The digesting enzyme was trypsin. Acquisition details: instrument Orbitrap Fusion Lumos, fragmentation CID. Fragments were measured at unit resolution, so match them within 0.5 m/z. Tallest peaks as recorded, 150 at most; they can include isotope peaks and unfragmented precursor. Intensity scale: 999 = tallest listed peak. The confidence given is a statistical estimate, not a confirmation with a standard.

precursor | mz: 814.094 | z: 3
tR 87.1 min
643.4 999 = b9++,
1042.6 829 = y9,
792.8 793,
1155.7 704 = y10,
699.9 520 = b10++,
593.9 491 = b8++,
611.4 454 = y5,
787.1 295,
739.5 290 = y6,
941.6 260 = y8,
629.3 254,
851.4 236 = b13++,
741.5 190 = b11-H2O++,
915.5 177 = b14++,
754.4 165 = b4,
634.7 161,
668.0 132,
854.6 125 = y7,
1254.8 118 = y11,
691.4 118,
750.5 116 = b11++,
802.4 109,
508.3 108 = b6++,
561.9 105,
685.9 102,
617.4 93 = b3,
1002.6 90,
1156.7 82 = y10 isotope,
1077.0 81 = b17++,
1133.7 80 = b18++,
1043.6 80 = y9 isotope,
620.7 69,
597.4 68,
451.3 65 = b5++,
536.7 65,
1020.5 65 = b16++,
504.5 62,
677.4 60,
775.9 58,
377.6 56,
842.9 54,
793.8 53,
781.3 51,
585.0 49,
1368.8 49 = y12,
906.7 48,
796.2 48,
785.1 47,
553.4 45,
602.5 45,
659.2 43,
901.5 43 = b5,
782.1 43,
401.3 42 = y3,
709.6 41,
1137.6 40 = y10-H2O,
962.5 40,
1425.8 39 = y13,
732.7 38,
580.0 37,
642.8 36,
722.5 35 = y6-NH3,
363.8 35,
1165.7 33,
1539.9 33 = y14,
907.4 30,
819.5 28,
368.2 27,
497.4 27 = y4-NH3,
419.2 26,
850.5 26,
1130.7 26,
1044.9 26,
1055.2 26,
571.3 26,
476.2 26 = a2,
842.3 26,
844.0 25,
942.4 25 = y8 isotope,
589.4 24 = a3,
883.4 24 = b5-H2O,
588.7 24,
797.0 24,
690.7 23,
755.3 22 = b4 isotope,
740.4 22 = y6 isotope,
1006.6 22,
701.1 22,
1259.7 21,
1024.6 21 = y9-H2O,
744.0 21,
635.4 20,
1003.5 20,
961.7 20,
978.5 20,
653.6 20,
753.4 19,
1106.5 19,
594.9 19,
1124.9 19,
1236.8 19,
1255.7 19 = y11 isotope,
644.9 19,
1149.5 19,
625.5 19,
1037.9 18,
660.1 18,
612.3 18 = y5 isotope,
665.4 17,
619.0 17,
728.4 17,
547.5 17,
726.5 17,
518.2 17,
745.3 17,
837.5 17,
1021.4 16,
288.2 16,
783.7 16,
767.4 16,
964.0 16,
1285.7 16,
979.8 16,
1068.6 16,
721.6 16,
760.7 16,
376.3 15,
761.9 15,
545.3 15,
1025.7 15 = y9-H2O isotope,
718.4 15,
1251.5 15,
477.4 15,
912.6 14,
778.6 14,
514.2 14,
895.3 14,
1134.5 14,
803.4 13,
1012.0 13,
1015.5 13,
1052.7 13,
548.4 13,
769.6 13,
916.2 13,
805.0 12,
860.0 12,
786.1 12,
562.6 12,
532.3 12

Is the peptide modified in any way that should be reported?
Yes, the peptide carries a TMT 6/10/11-plex tag on the N-terminus, carbamidomethylation on C1 and oxidation on M5.

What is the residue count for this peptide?
19 residues in total.

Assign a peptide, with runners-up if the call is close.
[TMT6plex]-C[Carbamidomethyl]NLHM[Oxidation]NGNVITSDQPILLR (0.99)

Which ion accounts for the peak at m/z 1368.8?
m/z 1368.8 represents y12, namely the last 12 residues (NVITSDQPILLR), charge 1+.

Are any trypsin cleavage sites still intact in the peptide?
None were missed.

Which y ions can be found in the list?
y3, y5, y6, y7, y8, y9, y10, y11, y12, y13 and y14.